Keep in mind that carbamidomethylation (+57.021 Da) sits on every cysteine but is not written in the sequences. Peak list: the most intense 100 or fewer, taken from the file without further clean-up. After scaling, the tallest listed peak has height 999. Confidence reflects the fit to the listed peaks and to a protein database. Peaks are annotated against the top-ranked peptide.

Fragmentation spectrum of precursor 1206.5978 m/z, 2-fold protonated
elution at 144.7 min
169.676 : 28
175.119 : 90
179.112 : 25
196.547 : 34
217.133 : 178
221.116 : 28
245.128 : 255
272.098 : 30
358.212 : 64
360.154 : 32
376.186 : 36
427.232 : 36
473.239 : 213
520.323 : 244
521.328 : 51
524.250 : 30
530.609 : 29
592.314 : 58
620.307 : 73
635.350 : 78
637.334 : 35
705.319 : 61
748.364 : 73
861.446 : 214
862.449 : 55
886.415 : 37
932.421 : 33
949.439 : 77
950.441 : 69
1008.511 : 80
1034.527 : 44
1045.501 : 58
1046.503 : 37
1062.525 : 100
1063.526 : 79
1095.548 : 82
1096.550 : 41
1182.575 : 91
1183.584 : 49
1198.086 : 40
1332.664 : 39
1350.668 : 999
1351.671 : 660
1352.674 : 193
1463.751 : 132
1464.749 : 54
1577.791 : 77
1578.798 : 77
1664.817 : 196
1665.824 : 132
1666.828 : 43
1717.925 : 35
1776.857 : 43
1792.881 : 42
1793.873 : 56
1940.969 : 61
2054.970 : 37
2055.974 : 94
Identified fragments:
ion	m/z
y1	175.12
a2	217.13
b2	245.13
b3	358.21
int FID	376.19
b4	473.24
y4	520.32
y4 13C	521.33
a5	592.31
b5	620.31
y5	635.35
b6	748.36
y7	861.45
y7 13C	862.45
b8-17	932.42
b8	949.44
b8 13C	950.44
y8	1008.51
a9	1034.53
b9-17	1045.50
b9-17 13C	1046.50
b9	1062.53
b9 13C	1063.53
y9	1095.55
y9 13C	1096.55
y10	1182.58
y10 13C	1183.58
prec-17^2	1198.09
y12-18	1332.66
y12	1350.67
y12 13C	1351.67
y12 13C2	1352.67
y13	1463.75
y13 13C	1464.75
y14	1577.79
y14 13C	1578.80
y15	1664.82
y15 13C	1665.82
y15 13C2	1666.83
y16	1792.88
y16 13C	1793.87
y18	2054.97
Assignment: PFIDFQSNLPASSFPEDFVVR - very strong
Modified residues: none | Calculated monoisotopic mass: 2411.1798 Da | Explained intensity: 89% | Bonds covered: 15 of 20 | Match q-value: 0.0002 | From protein: D-dopachrome decarboxylase (ddt, A0A671V1Z6) | Residues: 2-22 | Taxon: Sparus aurata | Neutral mass: 2411.181 Da

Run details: Material from Sparus aurata was analysed. Enzymatic digestion was performed using trypsin. Spectrometer: Q Exactive.